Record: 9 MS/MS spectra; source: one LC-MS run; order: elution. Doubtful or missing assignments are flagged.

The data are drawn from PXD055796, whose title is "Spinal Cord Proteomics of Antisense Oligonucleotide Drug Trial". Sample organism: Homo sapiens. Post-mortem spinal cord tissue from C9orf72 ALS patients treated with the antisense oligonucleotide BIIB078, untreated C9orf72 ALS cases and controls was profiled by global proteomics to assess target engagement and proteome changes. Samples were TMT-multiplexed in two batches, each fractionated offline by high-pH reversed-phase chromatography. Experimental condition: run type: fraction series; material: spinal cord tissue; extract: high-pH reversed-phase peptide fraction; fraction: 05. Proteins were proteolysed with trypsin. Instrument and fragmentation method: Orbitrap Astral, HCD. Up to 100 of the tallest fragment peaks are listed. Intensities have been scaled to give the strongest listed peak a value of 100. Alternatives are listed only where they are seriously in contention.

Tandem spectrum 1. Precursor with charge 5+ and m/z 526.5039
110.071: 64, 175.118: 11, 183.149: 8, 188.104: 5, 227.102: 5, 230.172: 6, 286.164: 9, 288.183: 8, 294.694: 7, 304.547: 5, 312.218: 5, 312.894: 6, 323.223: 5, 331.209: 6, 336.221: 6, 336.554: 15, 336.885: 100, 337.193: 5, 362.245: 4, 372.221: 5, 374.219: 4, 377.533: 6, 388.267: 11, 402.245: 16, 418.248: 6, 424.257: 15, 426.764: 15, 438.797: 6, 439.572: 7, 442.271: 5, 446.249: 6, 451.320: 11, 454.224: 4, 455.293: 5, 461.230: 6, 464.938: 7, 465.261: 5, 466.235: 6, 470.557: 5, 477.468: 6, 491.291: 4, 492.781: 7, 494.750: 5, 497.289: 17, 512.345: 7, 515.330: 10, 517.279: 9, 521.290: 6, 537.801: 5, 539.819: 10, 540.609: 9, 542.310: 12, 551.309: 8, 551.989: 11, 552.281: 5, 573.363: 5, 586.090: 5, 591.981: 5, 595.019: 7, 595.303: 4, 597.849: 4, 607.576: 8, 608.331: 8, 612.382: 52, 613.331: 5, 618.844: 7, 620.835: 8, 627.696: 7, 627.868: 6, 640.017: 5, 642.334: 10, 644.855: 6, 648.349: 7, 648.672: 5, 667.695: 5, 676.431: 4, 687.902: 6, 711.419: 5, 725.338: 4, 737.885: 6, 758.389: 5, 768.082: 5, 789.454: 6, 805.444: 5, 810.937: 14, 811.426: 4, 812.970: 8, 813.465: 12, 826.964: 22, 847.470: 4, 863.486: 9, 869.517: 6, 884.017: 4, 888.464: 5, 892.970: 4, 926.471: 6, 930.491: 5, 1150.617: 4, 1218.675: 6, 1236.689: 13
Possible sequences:
- (+304.21)-RK(+304.21)DPEGTPYINHPIGVAR: 0.99
Mods: a TMTpro tag on the N-terminus and a TMTpro tag on K2
Share of listed intensity explained: 40%
Bonds covered: 9 of 17
Annotation:
175.118  y1
402.245  y4
515.330  y5
612.382  y6
863.486  y8
1236.689  y11
618.844  y11^2
810.937  y15^2
336.885  b3^3
464.938  b7^3
497.289  b8^3
826.964  b9^2
438.797  b2-17^2
687.902  b7-18^2
1218.675  b17-18^2
110.071  H immonium

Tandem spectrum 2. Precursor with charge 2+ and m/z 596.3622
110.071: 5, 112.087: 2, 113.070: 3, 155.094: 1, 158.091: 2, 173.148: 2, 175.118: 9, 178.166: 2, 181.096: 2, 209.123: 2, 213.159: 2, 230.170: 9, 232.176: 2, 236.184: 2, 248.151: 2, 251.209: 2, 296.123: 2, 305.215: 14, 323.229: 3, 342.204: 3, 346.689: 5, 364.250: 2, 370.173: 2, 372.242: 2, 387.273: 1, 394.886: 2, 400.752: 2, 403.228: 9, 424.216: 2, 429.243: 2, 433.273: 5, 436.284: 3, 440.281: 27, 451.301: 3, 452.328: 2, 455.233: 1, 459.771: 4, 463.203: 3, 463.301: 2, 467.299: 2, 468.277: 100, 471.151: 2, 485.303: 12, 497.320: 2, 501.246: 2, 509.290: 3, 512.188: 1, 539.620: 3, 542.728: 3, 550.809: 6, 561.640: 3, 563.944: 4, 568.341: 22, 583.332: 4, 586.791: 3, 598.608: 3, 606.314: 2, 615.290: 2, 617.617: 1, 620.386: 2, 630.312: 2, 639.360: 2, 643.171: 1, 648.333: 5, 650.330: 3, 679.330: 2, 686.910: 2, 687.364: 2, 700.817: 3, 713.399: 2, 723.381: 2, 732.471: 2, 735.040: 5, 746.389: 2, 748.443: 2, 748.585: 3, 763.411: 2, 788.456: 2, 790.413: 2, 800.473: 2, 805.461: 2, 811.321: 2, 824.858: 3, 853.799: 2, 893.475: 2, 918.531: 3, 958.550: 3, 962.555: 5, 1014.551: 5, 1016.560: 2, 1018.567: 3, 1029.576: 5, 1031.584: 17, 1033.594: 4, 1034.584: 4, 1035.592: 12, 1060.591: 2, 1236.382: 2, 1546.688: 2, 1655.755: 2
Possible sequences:
- (+304.21)-SYHLLVR: 0.80
Annotation:
175.118  y1
387.273  y3
800.473  y6
403.228  b4^2
918.531  b5
459.771  b5^2
158.091  y1-17
620.386  y5-17
364.250  a1
110.071  H immonium
112.087  R-17 immonium
305.215  cleaved tag

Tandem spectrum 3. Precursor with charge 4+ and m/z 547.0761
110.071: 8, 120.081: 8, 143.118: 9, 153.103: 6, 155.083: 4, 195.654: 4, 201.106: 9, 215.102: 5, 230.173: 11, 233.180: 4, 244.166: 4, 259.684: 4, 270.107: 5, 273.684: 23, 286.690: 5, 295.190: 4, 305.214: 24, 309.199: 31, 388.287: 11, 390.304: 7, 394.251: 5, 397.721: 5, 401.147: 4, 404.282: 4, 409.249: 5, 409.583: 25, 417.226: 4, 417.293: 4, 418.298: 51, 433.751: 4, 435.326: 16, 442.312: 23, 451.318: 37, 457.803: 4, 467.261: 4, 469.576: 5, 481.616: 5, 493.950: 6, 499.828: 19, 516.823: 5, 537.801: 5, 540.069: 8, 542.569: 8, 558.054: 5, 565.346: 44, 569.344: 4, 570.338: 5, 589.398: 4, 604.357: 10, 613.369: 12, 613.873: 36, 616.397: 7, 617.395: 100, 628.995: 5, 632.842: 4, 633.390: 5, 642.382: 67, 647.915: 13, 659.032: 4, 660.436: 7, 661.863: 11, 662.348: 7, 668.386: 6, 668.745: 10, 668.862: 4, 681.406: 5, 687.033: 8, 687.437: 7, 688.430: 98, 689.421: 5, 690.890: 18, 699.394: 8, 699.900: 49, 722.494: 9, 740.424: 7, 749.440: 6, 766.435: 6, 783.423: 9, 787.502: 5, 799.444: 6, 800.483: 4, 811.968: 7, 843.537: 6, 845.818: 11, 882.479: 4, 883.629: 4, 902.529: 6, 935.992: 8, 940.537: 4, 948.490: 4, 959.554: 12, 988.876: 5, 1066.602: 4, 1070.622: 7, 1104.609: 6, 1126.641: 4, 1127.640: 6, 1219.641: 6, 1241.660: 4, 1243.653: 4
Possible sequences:
- (+304.21)-LQAAVDGPMDK(+304.21)K(+304.21): 0.99
Mods: a TMTpro tag on the N-terminus, a TMTpro tag on K11 and a TMTpro tag on K12
Share of listed intensity explained: 59%
Bonds covered: 10 of 11
Annotation:
451.318  y1
883.629  y2
442.312  y2^2
499.828  y3^2
565.346  y4^2
613.873  y5^2
409.583  y5^3
642.382  y6^2
699.900  y7^2
749.440  y8^2
418.298  b1
617.395  b3
688.430  b4
787.502  b5
902.529  b6
959.554  b7
633.390  y6-18^2
690.890  y7-18^2
740.424  y8-18^2
811.968  y10-17^2
390.304  a1
589.398  a3
660.436  a4
542.569  prec-18^4
155.083  internal GP
215.102  internal VD
270.107  internal DGP
401.147  internal DGPM
305.214  cleaved tag

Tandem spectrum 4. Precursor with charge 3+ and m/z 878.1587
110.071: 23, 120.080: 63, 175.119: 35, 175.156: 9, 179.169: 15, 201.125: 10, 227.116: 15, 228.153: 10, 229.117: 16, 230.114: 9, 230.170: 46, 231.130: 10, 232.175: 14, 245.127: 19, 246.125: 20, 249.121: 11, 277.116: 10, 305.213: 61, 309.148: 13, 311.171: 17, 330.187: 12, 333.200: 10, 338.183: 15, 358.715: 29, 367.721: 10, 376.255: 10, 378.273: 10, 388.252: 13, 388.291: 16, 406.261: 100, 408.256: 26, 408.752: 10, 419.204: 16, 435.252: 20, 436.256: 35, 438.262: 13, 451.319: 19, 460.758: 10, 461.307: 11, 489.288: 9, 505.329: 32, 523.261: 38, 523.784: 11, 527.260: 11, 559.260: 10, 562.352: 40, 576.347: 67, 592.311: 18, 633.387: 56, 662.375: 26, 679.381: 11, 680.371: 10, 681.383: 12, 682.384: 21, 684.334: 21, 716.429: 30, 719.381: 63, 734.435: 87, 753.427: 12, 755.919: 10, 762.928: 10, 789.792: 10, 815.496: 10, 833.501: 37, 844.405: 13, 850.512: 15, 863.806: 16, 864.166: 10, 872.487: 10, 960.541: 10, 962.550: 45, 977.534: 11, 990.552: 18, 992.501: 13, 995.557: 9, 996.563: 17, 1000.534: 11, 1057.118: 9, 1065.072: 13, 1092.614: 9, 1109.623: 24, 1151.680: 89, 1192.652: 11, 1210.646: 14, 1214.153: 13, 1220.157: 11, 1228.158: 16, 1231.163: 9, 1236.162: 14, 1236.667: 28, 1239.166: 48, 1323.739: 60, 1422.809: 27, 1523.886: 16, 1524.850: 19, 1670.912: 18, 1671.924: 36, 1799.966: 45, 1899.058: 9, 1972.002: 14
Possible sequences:
- (+304.21)-TVGATVEFTVGDK(+304.21)PVSNFR: 0.99
Mods: a TMTpro tag on the N-terminus and a TMTpro tag on K13
Share of listed intensity explained: 55%
Bonds covered: 14 of 18
Annotation:
175.119  y1
523.261  y4
719.381  y6
1151.680  y7
576.347  y7^2
1323.739  y9
662.375  y9^2
1422.809  y10
1670.912  y12
1799.966  y13
1899.058  y14
1000.534  y15^2
406.261  b1
505.329  b2
562.352  b3
633.387  b4
734.435  b5
833.501  b6
962.550  b7
1109.623  b8
1210.646  b9
419.204  y3-17
753.427  y11-18^2
716.429  b5-18
815.496  b6-18
1192.652  b9-18
378.273  a1
872.487  prec-17^3
229.117  internal VE
230.114  internal GAT
249.121  internal FT
277.116  internal EF
120.080  F immonium
305.213  cleaved tag
1671.924  y12 M+1

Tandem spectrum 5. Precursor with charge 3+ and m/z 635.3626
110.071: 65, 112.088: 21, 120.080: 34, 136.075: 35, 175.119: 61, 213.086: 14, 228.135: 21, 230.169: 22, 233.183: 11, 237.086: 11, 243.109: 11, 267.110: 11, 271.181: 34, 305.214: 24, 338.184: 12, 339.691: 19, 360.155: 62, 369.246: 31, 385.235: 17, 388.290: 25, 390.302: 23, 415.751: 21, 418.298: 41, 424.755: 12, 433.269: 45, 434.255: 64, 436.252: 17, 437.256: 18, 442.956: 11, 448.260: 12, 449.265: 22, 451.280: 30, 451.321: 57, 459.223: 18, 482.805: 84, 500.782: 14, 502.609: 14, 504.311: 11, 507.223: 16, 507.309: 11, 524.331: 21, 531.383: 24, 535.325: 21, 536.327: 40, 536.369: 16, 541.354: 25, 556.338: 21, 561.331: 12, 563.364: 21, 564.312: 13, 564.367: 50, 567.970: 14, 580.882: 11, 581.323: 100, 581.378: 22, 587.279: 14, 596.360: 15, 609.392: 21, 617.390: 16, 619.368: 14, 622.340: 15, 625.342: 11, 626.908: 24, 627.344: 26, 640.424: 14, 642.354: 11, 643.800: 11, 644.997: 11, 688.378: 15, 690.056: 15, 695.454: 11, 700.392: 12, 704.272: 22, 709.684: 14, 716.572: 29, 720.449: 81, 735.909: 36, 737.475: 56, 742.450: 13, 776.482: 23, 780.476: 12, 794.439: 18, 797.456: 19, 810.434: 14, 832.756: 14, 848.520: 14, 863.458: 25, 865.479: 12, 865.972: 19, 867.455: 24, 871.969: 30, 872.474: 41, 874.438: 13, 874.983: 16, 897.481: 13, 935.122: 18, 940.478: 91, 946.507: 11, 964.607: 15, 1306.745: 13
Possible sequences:
- (+304.21)-EFPFDVQPVPLRR: 0.99
Mods: a TMTpro tag on the N-terminus
Share of listed intensity explained: 40%
Bonds covered: 8 of 12
Annotation:
175.119  y1
541.354  y4
271.181  y4^2
640.424  y5
737.475  y6
369.246  y6^2
433.269  y7^2
964.607  y8
482.805  y8^2
735.909  y12^2
434.255  b1
581.323  b2
940.478  b5
865.479  b12^2
524.331  y4-17
720.449  y6-17
424.755  y7-17^2
360.155  internal PFD
459.223  internal PFDV
507.223  internal FPFD
563.364  internal PVPLR
587.279  internal PFDVQ
120.080  F immonium
305.214  cleaved tag

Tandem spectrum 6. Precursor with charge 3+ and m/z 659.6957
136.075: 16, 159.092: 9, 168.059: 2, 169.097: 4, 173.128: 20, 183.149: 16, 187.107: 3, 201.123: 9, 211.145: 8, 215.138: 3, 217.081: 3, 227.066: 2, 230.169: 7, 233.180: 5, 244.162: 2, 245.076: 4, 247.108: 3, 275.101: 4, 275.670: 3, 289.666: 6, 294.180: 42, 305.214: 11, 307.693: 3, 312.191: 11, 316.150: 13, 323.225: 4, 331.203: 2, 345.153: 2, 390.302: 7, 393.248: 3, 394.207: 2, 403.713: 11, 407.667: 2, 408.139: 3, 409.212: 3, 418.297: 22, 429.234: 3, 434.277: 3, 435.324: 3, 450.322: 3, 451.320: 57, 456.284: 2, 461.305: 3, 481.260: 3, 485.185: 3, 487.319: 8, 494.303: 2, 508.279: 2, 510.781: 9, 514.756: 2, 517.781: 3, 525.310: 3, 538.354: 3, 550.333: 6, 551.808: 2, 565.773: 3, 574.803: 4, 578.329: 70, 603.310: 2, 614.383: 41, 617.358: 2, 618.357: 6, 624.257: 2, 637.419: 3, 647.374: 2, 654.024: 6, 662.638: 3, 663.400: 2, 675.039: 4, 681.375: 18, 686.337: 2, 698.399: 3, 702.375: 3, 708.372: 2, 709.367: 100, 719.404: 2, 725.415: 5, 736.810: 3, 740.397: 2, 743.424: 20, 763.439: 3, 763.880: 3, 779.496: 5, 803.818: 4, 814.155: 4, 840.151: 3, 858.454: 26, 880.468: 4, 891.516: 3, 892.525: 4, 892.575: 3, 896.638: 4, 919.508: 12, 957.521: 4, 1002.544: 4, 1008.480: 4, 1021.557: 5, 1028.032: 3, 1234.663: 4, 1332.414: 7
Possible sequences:
- (+304.21)-IC(+57.02)MPLTVDEYK(+304.21): 0.99
Mods: a TMTpro tag on the N-terminus, carbamidomethylation on C2 and a TMTpro tag on K11
Share of listed intensity explained: 71%
Bonds covered: 9 of 10
Annotation:
451.320  y1
614.383  y2
307.693  y2^2
743.424  y3
858.454  y4
957.521  y5
418.297  b1
578.329  b2
709.367  b3
919.508  b5
1234.663  b8
725.415  y3-18
1002.544  b6-18
390.302  a1
550.333  a2
681.375  a3
891.516  a5
654.024  prec-17^3
173.128  internal TV-28
183.149  internal PL-28
201.123  internal TV
211.145  internal PL
215.138  internal LT
217.081  internal DE-28
227.066  internal DE-18
245.076  internal DE
294.180  internal PLT-18
312.191  internal PLT
316.150  internal TVD
408.139  internal DEY
429.234  internal LTVD
136.075  Y immonium
305.214  cleaved tag

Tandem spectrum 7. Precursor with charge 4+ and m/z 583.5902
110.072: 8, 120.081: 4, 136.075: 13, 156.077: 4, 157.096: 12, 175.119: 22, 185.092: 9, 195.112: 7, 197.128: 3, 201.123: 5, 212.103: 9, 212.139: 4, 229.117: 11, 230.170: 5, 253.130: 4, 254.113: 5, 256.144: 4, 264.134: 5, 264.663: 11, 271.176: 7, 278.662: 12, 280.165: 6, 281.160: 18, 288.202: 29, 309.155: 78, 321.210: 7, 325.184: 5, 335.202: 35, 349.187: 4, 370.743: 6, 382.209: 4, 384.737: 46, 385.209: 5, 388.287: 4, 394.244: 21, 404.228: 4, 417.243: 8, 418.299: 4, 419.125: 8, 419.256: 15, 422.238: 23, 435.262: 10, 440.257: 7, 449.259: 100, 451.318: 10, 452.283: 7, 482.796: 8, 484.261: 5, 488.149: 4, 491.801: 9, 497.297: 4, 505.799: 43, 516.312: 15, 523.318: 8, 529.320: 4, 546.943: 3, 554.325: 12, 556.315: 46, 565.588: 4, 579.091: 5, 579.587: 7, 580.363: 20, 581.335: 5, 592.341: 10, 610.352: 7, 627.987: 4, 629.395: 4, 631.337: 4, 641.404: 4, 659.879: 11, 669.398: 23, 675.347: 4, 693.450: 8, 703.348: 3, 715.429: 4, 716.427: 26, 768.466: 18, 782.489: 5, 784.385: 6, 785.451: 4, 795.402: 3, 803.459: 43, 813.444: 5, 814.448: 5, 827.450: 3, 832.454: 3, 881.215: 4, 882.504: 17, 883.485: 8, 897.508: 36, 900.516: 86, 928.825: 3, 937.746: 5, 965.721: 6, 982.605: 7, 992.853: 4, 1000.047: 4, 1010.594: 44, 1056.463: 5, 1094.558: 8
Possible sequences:
- (+304.21)-NHLVEIPPNLPSSLVELR: 0.99
Mods: a TMTpro tag on the N-terminus
Share of listed intensity explained: 70%
Bonds covered: 16 of 17
Annotation:
175.119  y1
288.202  y2
417.243  y3
516.312  y4
629.395  y5
716.427  y6
803.459  y7
900.516  y8
419.256  b1
556.315  b2
278.662  b2^2
669.398  b3
335.202  b3^2
768.466  b4
384.737  b4^2
897.508  b5
449.259  b5^2
1010.594  b6
505.799  b6^2
554.325  b7^2
659.879  b9^2
271.176  y2-17
785.451  y7-18
882.504  y8-18
883.485  y8-17
440.257  b5-18^2
641.404  a3
157.096  internal PS-28
185.092  internal PS
195.112  internal PP
201.123  internal SL
212.103  internal PN
229.117  internal VE
309.155  internal PPN
325.184  internal PNL
385.209  internal LPSS
422.238  internal IPPN
110.072  H immonium

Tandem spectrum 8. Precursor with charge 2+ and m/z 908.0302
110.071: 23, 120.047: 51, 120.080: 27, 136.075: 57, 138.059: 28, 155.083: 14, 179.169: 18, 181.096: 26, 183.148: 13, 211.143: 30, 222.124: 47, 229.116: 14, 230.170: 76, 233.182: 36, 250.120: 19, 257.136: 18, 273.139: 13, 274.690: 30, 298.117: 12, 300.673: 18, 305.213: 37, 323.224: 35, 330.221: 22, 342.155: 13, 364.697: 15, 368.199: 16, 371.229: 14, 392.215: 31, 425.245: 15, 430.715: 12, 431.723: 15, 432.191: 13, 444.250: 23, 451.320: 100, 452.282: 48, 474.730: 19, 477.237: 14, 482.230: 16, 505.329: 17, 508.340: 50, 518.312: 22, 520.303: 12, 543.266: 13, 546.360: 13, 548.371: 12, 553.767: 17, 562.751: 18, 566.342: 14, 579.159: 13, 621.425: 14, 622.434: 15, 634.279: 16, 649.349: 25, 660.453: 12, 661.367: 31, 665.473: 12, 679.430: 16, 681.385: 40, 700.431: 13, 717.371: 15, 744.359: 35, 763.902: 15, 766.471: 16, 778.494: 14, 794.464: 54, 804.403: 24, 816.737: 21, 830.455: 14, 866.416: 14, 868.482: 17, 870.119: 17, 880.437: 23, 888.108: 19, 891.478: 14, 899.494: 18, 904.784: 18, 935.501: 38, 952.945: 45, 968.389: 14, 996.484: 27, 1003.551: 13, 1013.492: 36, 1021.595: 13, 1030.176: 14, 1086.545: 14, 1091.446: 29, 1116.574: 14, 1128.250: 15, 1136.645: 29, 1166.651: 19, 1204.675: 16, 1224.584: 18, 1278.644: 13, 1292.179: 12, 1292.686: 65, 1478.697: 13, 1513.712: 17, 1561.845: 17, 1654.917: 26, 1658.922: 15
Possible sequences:
- (+304.21)-FQTLINDLDK(+304.21): 0.99
Mods: a TMTpro tag on the N-terminus and a TMTpro tag on K10
Share of listed intensity explained: 16%
Bonds covered: 7 of 9
Annotation:
451.320  y1
566.342  y2
679.430  y3
452.282  b1
681.385  b3
794.464  b4
1021.595  b6
891.478  y5-17
766.471  a4
120.080  F immonium
305.213  cleaved tag

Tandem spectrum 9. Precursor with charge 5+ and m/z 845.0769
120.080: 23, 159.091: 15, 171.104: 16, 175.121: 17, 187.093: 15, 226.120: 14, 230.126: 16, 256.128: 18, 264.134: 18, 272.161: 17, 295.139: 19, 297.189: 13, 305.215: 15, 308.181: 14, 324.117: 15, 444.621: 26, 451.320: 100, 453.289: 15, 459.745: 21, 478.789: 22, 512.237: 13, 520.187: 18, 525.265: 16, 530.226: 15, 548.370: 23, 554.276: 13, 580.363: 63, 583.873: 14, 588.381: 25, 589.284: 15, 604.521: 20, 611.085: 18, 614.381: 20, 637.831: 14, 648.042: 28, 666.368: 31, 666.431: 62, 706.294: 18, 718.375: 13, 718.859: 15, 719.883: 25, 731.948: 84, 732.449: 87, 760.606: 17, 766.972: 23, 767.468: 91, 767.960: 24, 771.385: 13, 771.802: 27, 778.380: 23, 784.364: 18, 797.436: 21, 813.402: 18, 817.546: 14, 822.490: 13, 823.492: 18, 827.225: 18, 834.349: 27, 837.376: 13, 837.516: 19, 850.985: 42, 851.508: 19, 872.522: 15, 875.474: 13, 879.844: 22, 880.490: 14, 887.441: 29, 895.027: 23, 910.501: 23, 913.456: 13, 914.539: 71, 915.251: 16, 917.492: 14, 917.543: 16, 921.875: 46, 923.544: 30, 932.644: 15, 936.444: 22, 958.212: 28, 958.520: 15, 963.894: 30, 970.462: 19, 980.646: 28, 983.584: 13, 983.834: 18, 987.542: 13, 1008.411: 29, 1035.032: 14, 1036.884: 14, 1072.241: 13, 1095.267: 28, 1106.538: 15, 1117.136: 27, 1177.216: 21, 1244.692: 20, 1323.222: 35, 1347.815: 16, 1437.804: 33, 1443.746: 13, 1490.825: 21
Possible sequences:
- (+304.21)-ELK(+304.21)PVGVMAPASGPASTDAVSALLEQTAVELEK(+304.21): 0.90
Mods: a TMTpro tag on the N-terminus, a TMTpro tag on K3 and a TMTpro tag on K33
Share of listed intensity explained: 33%
Bonds covered: 12 of 32
Annotation:
451.320  y1
580.363  y2
822.490  y4
917.543  y14^2
588.381  b5^2
666.431  b7^2
731.948  b8^2
767.468  b9^2
851.508  b11^2
895.027  b12^2
923.544  b13^2
1323.222  b22^2
914.539  b13-18^2
226.120  internal GPA
256.128  internal PAS
272.161  internal SAL
305.215  cleaved tag
732.449  b8^2 M+1